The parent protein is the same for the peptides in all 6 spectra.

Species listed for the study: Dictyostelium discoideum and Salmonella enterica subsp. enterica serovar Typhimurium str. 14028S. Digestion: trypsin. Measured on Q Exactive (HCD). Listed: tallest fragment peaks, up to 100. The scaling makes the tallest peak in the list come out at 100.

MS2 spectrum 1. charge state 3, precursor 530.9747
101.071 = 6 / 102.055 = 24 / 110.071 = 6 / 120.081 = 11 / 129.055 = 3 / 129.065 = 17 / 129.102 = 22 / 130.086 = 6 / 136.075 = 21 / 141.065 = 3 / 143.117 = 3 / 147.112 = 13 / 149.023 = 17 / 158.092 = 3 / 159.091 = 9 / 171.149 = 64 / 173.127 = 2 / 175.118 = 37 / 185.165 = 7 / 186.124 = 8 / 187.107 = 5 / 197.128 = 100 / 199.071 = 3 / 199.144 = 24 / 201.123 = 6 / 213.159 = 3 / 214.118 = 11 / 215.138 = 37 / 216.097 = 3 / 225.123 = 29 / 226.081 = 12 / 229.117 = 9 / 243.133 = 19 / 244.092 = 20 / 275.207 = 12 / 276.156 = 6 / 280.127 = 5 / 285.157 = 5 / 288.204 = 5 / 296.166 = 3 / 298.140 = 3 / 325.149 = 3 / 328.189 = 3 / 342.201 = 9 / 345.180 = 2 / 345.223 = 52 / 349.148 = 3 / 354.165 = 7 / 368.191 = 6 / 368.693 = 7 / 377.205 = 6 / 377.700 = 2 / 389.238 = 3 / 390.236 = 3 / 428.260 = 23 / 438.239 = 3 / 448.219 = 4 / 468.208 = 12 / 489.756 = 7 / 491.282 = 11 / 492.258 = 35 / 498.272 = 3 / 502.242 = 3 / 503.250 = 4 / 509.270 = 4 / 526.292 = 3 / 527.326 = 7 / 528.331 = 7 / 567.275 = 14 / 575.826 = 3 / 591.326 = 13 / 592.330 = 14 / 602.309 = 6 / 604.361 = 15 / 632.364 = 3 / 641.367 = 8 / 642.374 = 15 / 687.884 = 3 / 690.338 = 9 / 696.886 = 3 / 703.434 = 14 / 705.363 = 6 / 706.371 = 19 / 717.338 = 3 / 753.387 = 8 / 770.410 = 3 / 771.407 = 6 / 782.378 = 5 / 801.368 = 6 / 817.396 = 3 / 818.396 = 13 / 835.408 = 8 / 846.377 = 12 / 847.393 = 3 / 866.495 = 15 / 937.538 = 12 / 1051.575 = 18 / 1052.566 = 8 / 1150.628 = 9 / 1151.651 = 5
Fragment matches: 147.112 -> y1+ +K; 275.207 -> y2+ +K; 390.236 -> y3+ +D; 491.282 -> y4+ +T; 604.361 -> y5+ +L; 703.434 -> y6+ +V; 866.495 -> y7+ +Y; 937.538 -> y8+ +A; 1051.575 -> y9+ +N; 526.292 -> y9++; 575.826 -> y10++ +V; 632.364 -> y11++ +I; 696.886 -> y12++ +E; 199.144 -> b2+ +VV; 328.189 -> b3+ +E; 129.102 -> y1-H2O+; 130.086 -> y1-NH3+; 187.107 -> y3-NH3++; 687.884 -> y12-H2O++; 171.149 -> a2+; 285.157 -> VNA internal; 342.201 -> VEI internal; 349.148 -> NAY internal; 448.219 -> VNAY internal; 102.055 -> E immonium; 136.075 -> Y immonium
Assignment: VVEIVNAYVLTDKK (almost certain)

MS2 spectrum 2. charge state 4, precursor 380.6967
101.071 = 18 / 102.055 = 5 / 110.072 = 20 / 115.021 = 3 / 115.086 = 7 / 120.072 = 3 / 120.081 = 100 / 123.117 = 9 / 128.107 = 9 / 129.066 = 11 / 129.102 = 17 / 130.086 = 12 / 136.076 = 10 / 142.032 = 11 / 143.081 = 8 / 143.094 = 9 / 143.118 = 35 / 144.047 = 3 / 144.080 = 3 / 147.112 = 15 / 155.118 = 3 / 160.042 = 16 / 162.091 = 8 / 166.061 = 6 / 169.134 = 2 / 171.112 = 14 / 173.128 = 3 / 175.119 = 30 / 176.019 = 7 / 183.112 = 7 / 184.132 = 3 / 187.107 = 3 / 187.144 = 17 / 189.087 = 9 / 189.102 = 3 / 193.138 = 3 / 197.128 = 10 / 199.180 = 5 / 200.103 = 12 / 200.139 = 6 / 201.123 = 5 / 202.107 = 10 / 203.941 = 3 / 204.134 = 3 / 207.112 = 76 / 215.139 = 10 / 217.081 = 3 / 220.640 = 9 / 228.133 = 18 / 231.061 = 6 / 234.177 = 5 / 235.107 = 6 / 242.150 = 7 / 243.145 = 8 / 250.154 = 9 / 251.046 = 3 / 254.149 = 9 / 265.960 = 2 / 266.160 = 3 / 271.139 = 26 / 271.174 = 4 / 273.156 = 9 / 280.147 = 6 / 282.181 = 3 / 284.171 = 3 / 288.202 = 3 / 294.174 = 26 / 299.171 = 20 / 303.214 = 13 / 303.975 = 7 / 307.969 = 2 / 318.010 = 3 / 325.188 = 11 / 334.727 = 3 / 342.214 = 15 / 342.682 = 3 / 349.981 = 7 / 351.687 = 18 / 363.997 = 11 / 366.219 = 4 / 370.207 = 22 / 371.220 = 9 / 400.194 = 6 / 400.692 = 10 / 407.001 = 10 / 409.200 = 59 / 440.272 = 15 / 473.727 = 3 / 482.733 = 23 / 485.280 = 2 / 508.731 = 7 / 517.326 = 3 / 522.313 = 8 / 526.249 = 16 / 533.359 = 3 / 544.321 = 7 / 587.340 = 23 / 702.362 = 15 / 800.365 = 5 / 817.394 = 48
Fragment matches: 175.119 -> y1+ +R; 303.214 -> y2+ +K; 440.272 -> y3+ +H; 220.640 -> y3++; 587.340 -> y4+ +F; 294.174 -> y4++; 702.362 -> y5+ +D; 351.687 -> y5++; 817.394 -> y6+ +D; 409.200 -> y6++; 482.733 -> y7++ +F; 526.249 -> y8++ +S; 129.066 -> b2+ +GA; 228.133 -> b3+ +V; 299.171 -> b4+ +A; 370.207 -> b5+ +A; 342.682 -> y5-H2O++; 800.365 -> y6-NH3+; 400.194 -> y6-H2O++; 400.692 -> y6-NH3++; 473.727 -> y7-H2O++; 101.071 -> a2+; 200.139 -> a3+; 271.174 -> a4+; 342.214 -> a5+; 115.086 -> AA-CO internal; 143.081 -> AA internal; 143.118 -> AV-CO internal; 171.112 -> AV internal; 187.107 -> VS internal; 207.112 -> SF-CO internal; 231.061 -> DD internal; 235.107 -> SF internal; 242.150 -> AVA internal; 266.160 -> HK internal; 110.072 -> H immonium; 120.081 -> F immonium
Assignment: GAVAAVSFDDFHKR (almost certain)

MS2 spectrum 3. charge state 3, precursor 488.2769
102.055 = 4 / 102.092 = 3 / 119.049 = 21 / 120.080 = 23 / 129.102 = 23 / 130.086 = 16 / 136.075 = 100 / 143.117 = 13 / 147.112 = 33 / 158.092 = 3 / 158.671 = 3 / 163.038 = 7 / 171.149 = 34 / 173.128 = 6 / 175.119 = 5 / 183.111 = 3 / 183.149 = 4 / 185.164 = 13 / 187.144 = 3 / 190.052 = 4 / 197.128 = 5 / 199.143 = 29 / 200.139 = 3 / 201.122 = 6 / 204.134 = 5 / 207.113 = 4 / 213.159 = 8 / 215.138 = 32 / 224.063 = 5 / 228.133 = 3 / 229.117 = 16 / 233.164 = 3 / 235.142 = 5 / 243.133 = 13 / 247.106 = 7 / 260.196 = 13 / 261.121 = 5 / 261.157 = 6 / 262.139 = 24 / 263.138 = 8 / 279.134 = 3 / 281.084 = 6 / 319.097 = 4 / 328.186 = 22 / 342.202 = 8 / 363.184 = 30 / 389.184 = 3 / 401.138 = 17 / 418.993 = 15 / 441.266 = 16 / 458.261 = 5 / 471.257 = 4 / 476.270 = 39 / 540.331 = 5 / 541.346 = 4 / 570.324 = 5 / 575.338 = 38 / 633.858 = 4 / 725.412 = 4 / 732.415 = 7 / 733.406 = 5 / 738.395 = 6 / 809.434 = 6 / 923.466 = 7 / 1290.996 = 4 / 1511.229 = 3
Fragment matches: 147.112 -> y1+ +K; 262.139 -> y2+ +D; 363.184 -> y3+ +T; 476.270 -> y4+ +L; 575.338 -> y5+ +V; 738.395 -> y6+ +Y; 809.434 -> y7+ +A; 923.466 -> y8+ +N; 199.143 -> b2+ +VV; 328.186 -> b3+ +E; 441.266 -> b4+ +I; 540.331 -> b5+ +V; 725.412 -> b7+ +NA; 129.102 -> y1-H2O+; 130.086 -> y1-NH3+; 458.261 -> y4-H2O+; 171.149 -> a2+; 185.164 -> IV-CO internal; 187.144 -> LT-CO internal; 197.128 -> LT-H2O internal; 201.122 -> VE-CO internal; 213.159 -> IV internal; 215.138 -> LT internal; 229.117 -> VE internal; 235.142 -> YV-CO internal; 243.133 -> EI internal; 263.138 -> YV internal; 342.202 -> VEI internal; 102.055 -> E immonium; 136.075 -> Y immonium
Assignment: VVEIVNAYVLTDK (almost certain)

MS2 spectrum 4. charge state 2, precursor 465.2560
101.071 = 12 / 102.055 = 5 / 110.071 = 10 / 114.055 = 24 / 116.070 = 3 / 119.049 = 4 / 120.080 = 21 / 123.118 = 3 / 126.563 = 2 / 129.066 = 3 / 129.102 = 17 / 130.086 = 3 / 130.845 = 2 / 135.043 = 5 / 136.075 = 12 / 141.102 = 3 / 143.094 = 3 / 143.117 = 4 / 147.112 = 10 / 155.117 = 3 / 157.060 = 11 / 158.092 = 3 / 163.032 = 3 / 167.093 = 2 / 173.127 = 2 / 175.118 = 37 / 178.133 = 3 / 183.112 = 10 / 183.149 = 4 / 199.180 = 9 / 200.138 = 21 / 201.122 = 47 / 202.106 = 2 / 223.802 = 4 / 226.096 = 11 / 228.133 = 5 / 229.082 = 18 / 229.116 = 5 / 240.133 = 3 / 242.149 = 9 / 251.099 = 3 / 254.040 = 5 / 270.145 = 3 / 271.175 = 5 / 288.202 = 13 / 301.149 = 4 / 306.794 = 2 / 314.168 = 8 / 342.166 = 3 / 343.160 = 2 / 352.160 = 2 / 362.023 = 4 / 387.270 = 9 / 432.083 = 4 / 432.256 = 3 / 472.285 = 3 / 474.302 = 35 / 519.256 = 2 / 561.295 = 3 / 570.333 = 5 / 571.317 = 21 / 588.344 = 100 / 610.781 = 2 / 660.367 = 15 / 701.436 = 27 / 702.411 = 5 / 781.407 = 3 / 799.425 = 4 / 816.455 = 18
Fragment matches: 175.118 -> y1+ +R; 288.202 -> y2+ +I; 387.270 -> y3+ +V; 474.302 -> y4+ +S; 588.344 -> y5+ +N; 816.455 -> y7+ +DL; 114.055 -> b1+ +[+42.0106]-A; 229.082 -> b2+ +D; 342.166 -> b3+ +L; 158.092 -> y1-NH3+; 271.175 -> y2-NH3+; 570.333 -> y5-H2O+; 571.317 -> y5-NH3+; 799.425 -> y7-NH3+; 314.168 -> a3+; 200.138 -> LN-CO internal; 201.122 -> DL-CO internal; 228.133 -> LN internal; 229.116 -> DL internal; 301.149 -> NSV internal; 343.160 -> DLN internal
Assignment: [+42.0106]-ADLNSVIR (almost certain)

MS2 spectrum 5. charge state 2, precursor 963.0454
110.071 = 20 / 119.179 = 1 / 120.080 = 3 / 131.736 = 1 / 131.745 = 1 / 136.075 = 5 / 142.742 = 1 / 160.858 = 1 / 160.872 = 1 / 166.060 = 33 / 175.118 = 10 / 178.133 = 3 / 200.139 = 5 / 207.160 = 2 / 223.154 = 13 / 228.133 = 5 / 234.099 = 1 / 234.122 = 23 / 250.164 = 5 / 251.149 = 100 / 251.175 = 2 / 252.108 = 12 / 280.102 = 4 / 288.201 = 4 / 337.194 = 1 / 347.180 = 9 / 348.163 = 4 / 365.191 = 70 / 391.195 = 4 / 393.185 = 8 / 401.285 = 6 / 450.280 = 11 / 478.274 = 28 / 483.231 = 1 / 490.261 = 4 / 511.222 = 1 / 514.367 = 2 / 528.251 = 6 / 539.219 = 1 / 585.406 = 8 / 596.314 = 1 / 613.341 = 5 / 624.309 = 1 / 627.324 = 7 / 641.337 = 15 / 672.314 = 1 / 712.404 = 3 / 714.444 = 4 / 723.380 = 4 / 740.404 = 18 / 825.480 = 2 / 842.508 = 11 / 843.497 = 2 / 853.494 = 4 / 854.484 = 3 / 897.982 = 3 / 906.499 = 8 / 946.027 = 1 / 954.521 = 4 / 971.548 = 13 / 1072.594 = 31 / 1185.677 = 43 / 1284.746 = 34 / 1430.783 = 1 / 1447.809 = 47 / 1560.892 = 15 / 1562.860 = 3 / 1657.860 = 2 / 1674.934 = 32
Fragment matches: 175.118 -> y1+ +R; 288.201 -> y2+ +L; 401.285 -> y3+ +L; 514.367 -> y4+ +L; 585.406 -> y5+ +A; 714.444 -> y6+ +E; 842.508 -> y7+ +Q; 971.548 -> y8+ +E; 1072.594 -> y9+ +T; 1185.677 -> y10+ +L; 1284.746 -> y11+ +V; 1447.809 -> y12+ +Y; 1560.892 -> y13+ +I; 1674.934 -> y14+ +N; 906.499 -> y15++ +H; 251.149 -> b2+ +IH; 365.191 -> b3+ +N; 478.274 -> b4+ +I; 641.337 -> b5+ +Y; 740.404 -> b6+ +V; 853.494 -> b7+ +L; 825.480 -> y7-NH3+; 1430.783 -> y12-NH3+; 897.982 -> y15-NH3++; 347.180 -> b3-H2O+; 348.163 -> b3-NH3+; 624.309 -> b5-NH3+; 723.380 -> b6-NH3+; 223.154 -> a2+; 337.194 -> a3+; 450.280 -> a4+; 613.341 -> a5+; 954.521 -> p-NH3++; 200.139 -> NI-CO internal; 228.133 -> NI internal; 252.108 -> HN internal; 391.195 -> NIY internal; 490.261 -> NIYV internal; 528.251 -> HNIY internal; 110.071 -> H immonium; 136.075 -> Y immonium
Assignment: IHNIYVLTEQEALLLR (almost certain)

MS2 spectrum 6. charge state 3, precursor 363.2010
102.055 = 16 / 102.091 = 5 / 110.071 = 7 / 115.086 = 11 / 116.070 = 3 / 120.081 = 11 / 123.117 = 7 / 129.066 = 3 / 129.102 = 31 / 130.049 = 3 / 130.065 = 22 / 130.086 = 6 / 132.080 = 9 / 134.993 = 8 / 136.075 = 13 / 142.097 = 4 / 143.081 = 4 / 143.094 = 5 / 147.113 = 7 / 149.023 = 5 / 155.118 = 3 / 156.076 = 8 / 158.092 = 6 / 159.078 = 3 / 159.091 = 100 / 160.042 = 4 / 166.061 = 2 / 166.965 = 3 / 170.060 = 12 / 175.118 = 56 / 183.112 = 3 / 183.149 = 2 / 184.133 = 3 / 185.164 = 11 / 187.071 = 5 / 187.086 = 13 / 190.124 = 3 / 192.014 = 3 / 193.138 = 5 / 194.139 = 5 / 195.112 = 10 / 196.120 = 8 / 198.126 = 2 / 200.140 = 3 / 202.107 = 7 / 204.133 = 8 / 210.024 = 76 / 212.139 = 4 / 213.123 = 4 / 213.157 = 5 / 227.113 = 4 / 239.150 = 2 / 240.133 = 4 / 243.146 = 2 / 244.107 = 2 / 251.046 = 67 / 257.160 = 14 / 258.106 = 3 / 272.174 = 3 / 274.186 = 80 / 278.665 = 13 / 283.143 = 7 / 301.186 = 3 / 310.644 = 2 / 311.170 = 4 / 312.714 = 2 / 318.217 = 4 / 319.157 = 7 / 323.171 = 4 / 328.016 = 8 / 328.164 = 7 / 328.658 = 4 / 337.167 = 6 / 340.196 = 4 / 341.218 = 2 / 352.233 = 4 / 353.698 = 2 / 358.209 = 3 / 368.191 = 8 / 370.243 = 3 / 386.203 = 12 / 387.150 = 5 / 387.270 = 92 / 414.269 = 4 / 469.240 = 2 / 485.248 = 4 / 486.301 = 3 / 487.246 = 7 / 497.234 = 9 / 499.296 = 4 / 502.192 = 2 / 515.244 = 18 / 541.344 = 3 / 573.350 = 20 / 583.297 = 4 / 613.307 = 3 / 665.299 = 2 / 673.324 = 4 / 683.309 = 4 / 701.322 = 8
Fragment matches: 175.118 -> y1+ +R; 274.186 -> y2+ +V; 387.270 -> y3+ +L; 194.139 -> y3++; 573.350 -> y4+ +W; 200.140 -> b2+ +KA; 257.160 -> b3+ +G; 386.203 -> b4+ +E; 515.244 -> b5+ +E; 701.322 -> b6+ +W; 158.092 -> y1-NH3+; 370.243 -> y3-NH3+; 278.665 -> y4-NH3++; 183.112 -> b2-NH3+; 239.150 -> b3-H2O+; 240.133 -> b3-NH3+; 120.081 -> b3-H2O++; 368.191 -> b4-H2O+; 497.234 -> b5-H2O+; 683.309 -> b6-H2O+; 358.209 -> a4+; 487.246 -> a5+; 673.324 -> a6+; 129.066 -> AG internal; 185.164 -> LV-CO internal; 187.071 -> GE internal; 213.157 -> LV internal; 258.106 -> AGE internal; 387.150 -> AGEE internal; 502.192 -> GEEW internal; 102.055 -> E immonium; 159.091 -> W immonium
Assignment: KAGEEWLVR (almost certain)

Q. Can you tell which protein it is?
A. Major vault protein alpha (mvpA, P34118, Dictyostelium discoideum).

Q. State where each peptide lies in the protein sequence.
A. ADLNSVIR (2-9), KAGEEWLVR (190-198), VVEIVNAYVLTDK (211-223), VVEIVNAYVLTDKK (211-224), IHNIYVLTEQEALLLR (321-336), GAVAAVSFDDFHKR (565-578).

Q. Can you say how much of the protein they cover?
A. covered=61; length=843 residues; coverage=7%